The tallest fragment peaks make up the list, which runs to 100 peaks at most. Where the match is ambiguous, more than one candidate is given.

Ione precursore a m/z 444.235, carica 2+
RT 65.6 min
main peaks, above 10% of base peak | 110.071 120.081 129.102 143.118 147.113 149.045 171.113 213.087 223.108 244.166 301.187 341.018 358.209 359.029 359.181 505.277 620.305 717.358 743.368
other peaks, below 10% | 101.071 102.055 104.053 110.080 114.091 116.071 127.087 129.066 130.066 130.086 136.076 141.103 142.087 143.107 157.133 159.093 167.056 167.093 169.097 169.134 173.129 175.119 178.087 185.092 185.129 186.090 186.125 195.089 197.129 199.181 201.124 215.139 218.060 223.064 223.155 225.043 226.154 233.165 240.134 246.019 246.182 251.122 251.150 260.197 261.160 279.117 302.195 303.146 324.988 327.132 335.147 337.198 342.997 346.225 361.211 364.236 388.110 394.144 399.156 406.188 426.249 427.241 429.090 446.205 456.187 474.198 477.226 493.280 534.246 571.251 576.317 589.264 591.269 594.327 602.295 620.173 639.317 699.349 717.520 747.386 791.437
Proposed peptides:
* GLPDFGGPK, 99%
Modified residues: none
Elemental formula: C41H62N10O12
Calculated mass: 886.4549 Da
Explained intensity: 56%
Observed mass: 886.455 Da
Order not fixed by the main ion series: G1-L2
Assignments: 147.113 -> y1, 244.166 -> y2, 301.187 -> y3, 358.209 -> y4, 505.277 -> y5, 620.305 -> y6, 717.358 -> y7, 359.181 -> y7^2, 171.113 -> b2, 129.102 -> y1-H2O, 130.086 -> y1-NH3, 226.154 -> y2-H2O, 602.295 -> y6-H2O, 699.349 -> y7-H2O, 143.118 -> a2, 185.092 -> internal PD-CO, 213.087 -> internal PD, 474.198 -> internal PDFGG, 571.251 -> internal PDFGGP, 120.081 -> imm(F)

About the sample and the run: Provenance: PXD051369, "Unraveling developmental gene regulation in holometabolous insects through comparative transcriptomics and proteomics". Species sampled: Bombyx mori. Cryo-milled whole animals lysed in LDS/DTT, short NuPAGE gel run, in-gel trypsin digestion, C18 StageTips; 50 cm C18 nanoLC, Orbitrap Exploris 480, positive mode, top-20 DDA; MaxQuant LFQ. Recorded for this sample: material: whole animal; time: egg, freshly laid (white); stage: egg. enzyme=trypsin. Instrument = Orbitrap Exploris 480; fragmentation = HCD.